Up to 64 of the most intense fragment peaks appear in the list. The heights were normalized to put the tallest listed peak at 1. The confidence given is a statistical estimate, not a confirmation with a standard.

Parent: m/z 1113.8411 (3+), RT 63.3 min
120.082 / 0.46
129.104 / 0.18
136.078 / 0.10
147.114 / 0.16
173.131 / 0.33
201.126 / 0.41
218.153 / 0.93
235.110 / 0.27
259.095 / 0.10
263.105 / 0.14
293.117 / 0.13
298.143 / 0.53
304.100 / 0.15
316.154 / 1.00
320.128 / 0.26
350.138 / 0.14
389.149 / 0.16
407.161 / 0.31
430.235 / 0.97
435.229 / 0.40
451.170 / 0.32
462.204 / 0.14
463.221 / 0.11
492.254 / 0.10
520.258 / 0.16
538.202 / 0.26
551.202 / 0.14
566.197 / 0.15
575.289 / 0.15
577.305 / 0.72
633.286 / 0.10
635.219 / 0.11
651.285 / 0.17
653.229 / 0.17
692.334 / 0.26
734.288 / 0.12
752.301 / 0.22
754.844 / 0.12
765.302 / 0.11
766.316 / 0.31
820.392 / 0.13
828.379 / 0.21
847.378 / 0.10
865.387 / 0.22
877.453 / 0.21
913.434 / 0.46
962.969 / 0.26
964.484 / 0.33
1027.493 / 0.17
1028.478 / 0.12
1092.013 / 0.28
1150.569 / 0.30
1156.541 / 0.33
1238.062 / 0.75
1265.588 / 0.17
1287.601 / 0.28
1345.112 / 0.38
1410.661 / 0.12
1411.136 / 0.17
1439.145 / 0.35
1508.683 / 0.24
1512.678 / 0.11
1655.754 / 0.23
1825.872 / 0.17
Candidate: ISDFGMDVYEEEVGLFNEDWSGKDFPDAK
Match probability: 99%
Mods: none
Molecular formula: C150H211N33O52S
Calculated monoisotopic mass: 3338.4602 Da
Precursor error: +12.4 ppm
Share of listed intensity explained: 86%
Bonds covered: 22 of 28
Neutral mass: 3338.501 Da
Assigned peaks:
120.082 / 0.46 = Imm-F
129.104 / 0.18 = y1-H2O
136.078 / 0.10 = Imm-Y
147.114 / 0.16 = y1
173.131 / 0.33 = a2
201.126 / 0.41 = b2
218.153 / 0.93 = y2
235.110 / 0.27 = internal-DF-CO
259.095 / 0.10 = internal-EE
263.105 / 0.14 = internal-DF
293.117 / 0.13 = internal-YE
298.143 / 0.53 = b3-H2O
304.100 / 0.15 = internal-GMD
316.154 / 1.00 = b3
320.128 / 0.26 = internal-DFG
350.138 / 0.14 = internal-SDF
389.149 / 0.16 = internal-DWS
407.161 / 0.31 = internal-SDFG
430.235 / 0.97 = y4
435.229 / 0.40 = a4
451.170 / 0.32 = internal-DFGM
462.204 / 0.14 = unassigned
463.221 / 0.11 = b4
492.254 / 0.10 = unassigned
520.258 / 0.16 = unassigned
538.202 / 0.26 = unassigned
551.202 / 0.14 = internal-YEEE
566.197 / 0.15 = unassigned
575.289 / 0.15 = unassigned
577.305 / 0.72 = y5
633.286 / 0.10 = unassigned
635.219 / 0.11 = unassigned
651.285 / 0.17 = b6
653.229 / 0.17 = unassigned
692.334 / 0.26 = y6
734.288 / 0.12 = unassigned
752.301 / 0.22 = unassigned
754.844 / 0.12 = y13++
765.302 / 0.11 = unassigned
766.316 / 0.31 = b7
820.392 / 0.13 = unassigned
828.379 / 0.21 = y14++
847.378 / 0.10 = b8-H2O
865.387 / 0.22 = b8
877.453 / 0.21 = y8
913.434 / 0.46 = y16++
962.969 / 0.26 = y17++
964.484 / 0.33 = y9
1027.493 / 0.17 = y18++
1028.478 / 0.12 = unassigned
1092.013 / 0.28 = y19++
1150.569 / 0.30 = y10
1156.541 / 0.33 = y20++
1238.062 / 0.75 = y21++
1265.588 / 0.17 = y11
1287.601 / 0.28 = y22++
1345.112 / 0.38 = y23++
1410.661 / 0.12 = unassigned
1411.136 / 0.17 = unassigned
1439.145 / 0.35 = y25++
1508.683 / 0.24 = y13
1512.678 / 0.11 = y26++
1655.754 / 0.23 = y14
1825.872 / 0.17 = y16

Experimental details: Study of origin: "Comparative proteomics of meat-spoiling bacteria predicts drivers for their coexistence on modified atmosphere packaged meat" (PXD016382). enzyme=trypsin. How were the spectra acquired? On Q Exactive HF-X, using HCD.